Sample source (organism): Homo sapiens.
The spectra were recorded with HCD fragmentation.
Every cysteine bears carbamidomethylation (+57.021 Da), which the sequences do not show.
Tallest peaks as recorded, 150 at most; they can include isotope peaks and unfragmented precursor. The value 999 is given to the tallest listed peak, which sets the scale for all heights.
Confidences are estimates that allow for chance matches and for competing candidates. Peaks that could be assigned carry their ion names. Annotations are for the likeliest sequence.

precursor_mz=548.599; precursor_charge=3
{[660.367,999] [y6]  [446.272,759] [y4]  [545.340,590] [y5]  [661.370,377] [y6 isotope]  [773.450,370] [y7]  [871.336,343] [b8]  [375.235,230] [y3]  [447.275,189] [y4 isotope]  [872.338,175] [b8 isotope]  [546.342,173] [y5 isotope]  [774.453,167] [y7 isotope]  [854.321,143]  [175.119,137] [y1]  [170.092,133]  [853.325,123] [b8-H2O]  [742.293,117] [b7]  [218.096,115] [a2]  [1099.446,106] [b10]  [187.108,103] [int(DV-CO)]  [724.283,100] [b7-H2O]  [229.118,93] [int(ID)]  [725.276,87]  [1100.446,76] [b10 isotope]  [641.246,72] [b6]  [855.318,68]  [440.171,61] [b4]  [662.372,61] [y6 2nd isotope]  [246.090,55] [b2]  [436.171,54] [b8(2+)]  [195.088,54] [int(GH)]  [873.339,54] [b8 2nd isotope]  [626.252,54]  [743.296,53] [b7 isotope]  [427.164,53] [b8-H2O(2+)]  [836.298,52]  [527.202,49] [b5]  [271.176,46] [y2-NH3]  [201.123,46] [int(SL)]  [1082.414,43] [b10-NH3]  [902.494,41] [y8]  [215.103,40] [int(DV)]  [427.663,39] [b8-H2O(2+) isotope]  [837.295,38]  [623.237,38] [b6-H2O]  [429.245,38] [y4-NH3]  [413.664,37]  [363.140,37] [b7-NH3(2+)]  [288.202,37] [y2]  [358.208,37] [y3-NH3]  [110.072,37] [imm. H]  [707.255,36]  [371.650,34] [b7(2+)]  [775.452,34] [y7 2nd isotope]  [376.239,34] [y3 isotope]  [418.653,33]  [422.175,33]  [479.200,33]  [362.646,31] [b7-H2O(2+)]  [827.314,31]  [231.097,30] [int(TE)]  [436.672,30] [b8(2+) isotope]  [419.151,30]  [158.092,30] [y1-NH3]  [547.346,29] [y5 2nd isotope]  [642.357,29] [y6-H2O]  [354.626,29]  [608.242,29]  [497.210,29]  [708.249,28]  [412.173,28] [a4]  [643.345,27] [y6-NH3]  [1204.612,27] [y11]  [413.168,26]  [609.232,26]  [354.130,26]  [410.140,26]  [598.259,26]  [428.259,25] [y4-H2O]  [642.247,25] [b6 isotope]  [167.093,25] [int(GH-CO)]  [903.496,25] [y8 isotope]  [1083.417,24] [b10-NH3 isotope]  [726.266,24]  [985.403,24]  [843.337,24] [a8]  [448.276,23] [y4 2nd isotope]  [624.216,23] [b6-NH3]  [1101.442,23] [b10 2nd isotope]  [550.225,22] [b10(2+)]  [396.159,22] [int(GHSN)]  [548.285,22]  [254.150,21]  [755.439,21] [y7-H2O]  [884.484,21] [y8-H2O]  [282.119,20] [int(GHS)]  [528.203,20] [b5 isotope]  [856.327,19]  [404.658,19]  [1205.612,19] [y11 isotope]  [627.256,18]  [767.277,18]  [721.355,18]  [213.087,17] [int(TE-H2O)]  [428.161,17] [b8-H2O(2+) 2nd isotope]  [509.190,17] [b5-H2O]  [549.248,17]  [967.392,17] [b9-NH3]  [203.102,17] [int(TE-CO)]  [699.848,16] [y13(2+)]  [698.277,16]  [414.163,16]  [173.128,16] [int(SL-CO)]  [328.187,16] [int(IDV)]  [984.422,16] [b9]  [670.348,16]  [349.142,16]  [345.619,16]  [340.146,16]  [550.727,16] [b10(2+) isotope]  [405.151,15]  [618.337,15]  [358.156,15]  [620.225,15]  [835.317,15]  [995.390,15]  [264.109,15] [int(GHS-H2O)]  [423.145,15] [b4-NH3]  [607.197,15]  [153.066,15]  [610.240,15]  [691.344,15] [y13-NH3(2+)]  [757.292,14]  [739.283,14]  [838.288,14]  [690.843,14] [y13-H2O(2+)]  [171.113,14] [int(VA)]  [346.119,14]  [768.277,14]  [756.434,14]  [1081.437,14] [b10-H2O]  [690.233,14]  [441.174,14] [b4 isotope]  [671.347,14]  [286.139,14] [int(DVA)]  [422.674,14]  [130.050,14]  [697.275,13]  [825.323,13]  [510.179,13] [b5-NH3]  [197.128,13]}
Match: NMGHSNTEIDVASLR
Confidence: 99%
Modified residues: none
Calculated monoisotopic mass: 1642.7733 Da
Protein match: Adenosylhomocysteinase 3 (AHCYL2, Q96HN2)
Residues: 477-491
Protein's organism: Homo sapiens
Measured neutral mass: 1642.775 Da
Residues the ladder does not order: N1-M2, G3-H4